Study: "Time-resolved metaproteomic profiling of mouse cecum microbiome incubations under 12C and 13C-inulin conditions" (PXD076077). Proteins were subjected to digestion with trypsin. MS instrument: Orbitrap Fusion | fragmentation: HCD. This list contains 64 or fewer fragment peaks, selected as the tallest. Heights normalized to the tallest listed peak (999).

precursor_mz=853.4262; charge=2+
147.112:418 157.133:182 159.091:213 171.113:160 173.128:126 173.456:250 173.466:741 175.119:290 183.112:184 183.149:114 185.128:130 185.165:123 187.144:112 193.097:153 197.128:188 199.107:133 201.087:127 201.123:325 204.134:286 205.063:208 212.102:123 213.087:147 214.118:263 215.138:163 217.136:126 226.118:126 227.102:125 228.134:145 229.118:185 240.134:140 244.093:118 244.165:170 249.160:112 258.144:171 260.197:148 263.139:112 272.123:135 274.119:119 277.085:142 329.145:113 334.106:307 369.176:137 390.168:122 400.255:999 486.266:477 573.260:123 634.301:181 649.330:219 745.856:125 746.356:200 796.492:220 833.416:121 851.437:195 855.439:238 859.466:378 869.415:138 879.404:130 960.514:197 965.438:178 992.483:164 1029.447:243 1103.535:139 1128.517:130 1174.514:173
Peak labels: {"y1 +K": 147.11, "y4 +PNQ": 486.27, "y5 +Y": 649.33, "y7 +PI": 859.47, "y8 +T": 960.51, "b2 +AI": 185.13, "y2-NH3": 258.14, "a2": 157.13}
Candidates:
1. AIDGM[+15.9949]EITPIYPNQK 90%
Mods: oxidation on M5; Theoretical neutral mass: 1704.8393 Da; Observed mass: 1704.838 Da; Residues the ladder does not order: A1-I2, D3-I7, P9-I10, P12-Q14